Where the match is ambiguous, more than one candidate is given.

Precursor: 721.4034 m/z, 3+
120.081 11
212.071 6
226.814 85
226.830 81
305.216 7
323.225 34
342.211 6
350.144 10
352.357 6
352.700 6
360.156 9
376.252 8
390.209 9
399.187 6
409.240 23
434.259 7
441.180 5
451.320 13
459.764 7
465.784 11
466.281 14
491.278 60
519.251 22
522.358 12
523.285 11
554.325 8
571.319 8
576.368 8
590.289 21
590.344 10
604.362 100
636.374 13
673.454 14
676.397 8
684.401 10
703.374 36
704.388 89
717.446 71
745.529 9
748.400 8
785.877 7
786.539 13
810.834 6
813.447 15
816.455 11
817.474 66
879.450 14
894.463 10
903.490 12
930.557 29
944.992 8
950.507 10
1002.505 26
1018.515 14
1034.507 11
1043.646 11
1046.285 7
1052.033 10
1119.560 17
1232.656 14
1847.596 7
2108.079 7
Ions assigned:
704.388 b(4)
817.474 b(5)
703.374 y(6)
930.557 b(6)
519.251 y(4)
590.289 y(5)
1119.560 y(10)
1232.656 y(11)
1018.515 y(9)
903.490 y(8)
816.455 y(7)
1043.646 b(7)
590.344 b(3)
390.209 y(3)
676.397 a(4)
305.216 intact tag
434.259 b(1)
Best hit: (+304.21)-EVGNLLLTDSLLAETNR - 0.98
Mods: a TMTpro tag on the N-terminus
Mass error: -1.4 ppm
Share of listed intensity explained: 32%
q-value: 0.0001
Precursor neutral mass: 2161.188 Da
Residues whose order the peaks leave open: V2-G3, T15-R17

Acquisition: For digestion, trypsin was used. Mass spectrometer: Orbitrap Fusion Lumos.